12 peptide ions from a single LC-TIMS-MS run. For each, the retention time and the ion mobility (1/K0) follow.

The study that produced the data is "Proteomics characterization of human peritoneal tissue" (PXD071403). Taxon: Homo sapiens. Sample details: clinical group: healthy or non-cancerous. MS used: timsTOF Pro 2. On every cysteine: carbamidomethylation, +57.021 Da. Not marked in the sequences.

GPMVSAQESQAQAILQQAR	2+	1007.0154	26.5	1.149
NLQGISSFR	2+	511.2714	18.8	0.807
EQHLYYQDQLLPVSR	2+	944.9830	25.0	1.108
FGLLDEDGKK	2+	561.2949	17.3	0.844
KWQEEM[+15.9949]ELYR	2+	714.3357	14.1	0.954
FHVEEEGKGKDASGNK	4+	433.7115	5.6	0.740
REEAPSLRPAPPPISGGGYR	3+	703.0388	15.9	0.833
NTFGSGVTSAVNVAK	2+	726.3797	20.3	0.978
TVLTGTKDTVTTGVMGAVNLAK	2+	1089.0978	28.7	1.227
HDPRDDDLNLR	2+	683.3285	9.0	0.930
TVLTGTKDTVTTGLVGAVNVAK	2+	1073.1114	27.0	1.212
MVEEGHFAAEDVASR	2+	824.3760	14.7	1.028